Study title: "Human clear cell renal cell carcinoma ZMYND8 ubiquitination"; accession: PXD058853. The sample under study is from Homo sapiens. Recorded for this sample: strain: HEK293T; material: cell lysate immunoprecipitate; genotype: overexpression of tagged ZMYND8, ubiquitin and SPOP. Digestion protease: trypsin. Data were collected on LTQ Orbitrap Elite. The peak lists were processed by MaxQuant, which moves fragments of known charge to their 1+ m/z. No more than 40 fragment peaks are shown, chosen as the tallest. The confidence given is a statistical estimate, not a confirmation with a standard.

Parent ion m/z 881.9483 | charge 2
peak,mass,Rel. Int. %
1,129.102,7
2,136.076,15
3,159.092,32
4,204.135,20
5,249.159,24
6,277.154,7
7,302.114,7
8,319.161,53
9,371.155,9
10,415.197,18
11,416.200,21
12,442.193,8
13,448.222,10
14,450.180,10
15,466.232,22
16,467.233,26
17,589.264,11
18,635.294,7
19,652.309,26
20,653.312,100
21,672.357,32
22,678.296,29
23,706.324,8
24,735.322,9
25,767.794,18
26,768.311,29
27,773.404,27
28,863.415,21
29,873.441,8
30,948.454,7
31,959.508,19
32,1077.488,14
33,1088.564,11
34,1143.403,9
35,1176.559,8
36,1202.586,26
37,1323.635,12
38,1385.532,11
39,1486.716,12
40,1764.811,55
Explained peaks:
- y1-H2O, 129.10
- immonium Y, 136.08
- a2, 249.16
- b2, 277.15
- b4, 448.22
- y6, 672.36
- y7, 773.40
- precursor-NH3++, 873.44
- y9, 959.51
- y10, 1088.56
- y11, 1202.59
- y14, 1486.72
First choice: YIGNLNESVTPADLEK, 90%
Mods: none
Elemental formula: C77H123N19O28
Calculated mass: 1761.8785 Da
Error: +2.0 ppm
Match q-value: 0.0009
Protein: Insulin-like growth factor 2 mRNA-binding protein 1 (IGF2BP1, Q9NZI8)
Protein's organism: Homo sapiens
Precursor neutral mass: 1761.882 Da
Cleavage: one end was not made by the enzyme
Order not shown by the fragments: Y1-I2, G3-N4, S8-V9, P11-K16